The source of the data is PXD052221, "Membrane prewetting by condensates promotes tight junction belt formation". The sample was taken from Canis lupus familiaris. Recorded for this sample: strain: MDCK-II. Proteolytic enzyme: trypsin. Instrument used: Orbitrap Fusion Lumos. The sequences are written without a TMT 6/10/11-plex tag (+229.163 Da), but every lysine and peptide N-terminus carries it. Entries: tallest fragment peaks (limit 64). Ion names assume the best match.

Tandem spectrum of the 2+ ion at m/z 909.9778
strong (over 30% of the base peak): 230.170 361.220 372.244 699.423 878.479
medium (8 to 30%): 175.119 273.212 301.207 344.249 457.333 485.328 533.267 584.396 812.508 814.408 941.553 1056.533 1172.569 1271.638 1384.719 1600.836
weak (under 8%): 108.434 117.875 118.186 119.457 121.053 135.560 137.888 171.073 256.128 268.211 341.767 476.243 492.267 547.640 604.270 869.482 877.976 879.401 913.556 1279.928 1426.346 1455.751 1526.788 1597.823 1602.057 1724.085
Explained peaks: y1+ +R = 175.119, y3+ +SV = 361.220, y4+ +D = 476.243, b1+ +A = 301.207, b2+ +A = 372.244, b3+ +L = 485.328, b4+ +V = 584.396, b5+ +D = 699.423, b6+ +L = 812.508, b7+ +E = 941.553, y8-CH4SO+ = 814.408, y10-CH4SO+ = 1056.533, a1+ = 273.212, a2+ = 344.249, a3+ = 457.333, a7+ = 913.556, precursor-CH4SO++ = 877.976, internal PGT = 256.128, cleaved tag = 230.170
Leading candidate: AALVDLEPGTM(ox)DSVR, probability 0.99
Formula: C74[13C]4H132N19[15N]O27S
Intensity explained: 59%
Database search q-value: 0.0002
Precursor neutral mass: 1817.941 Da
Residues whose order the peaks leave open: P8-M11, S13-V14